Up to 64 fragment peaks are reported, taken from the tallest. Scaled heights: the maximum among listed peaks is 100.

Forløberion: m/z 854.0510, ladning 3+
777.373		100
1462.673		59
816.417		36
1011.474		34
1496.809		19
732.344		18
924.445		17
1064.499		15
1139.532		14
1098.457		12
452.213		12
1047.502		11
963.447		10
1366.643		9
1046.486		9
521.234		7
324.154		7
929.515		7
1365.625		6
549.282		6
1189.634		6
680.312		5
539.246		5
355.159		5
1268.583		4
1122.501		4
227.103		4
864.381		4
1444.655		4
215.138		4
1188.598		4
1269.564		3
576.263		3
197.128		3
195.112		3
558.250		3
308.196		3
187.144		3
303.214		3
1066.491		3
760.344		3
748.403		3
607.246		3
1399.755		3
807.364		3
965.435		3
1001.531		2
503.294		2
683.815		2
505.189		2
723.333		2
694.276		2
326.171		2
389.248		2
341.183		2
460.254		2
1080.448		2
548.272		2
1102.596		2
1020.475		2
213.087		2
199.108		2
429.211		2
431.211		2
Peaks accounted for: y3 at 389.248; y4 at 549.282; y5 at 680.312; y6 at 777.373; y7 at 924.445; y8 at 1011.474; y9 at 1139.532; y10 at 1268.583; y11 at 1365.625; y12 at 1462.673; b2 at 215.138; b4 at 431.211; b10 at 1098.457; y6-17 at 760.344; y9-17 at 1122.501; y12-18 at 1444.655; y12-17^2 at 723.333; b2-18 at 197.128; b3-18 at 326.171; b5-18 at 576.263; b9-18 at 965.435; b10-18 at 1080.448; a2 at 187.144; internal PP at 195.112; internal PE-28 at 199.108; internal DP at 213.087; internal PE at 227.103; internal PPE at 324.154; internal PEQ at 355.159; internal PPEQ at 452.213; internal PPEQS at 539.246
Call: LTESYSSSQDPPEQSFPMC(+57.02)TLR (99%)
Mods: carbamidomethylation on C19; Theoretical neutral mass: 2559.1258 Da; Mass error: +2.1 ppm; Backbone bonds with an ion: 12 of 21; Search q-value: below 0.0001; Neutral mass: 2559.131 Da

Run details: In terms of species, the sample is from Sordaria macrospora. The sample: strain: R19027 (wild type); genotype: wild type; genome: PRJNA391581; material: mycelium; time: 7 days; medium: BMM liquid medium; method: trypsin digestion, pH 8. Peptides were produced with trypsin as the protease.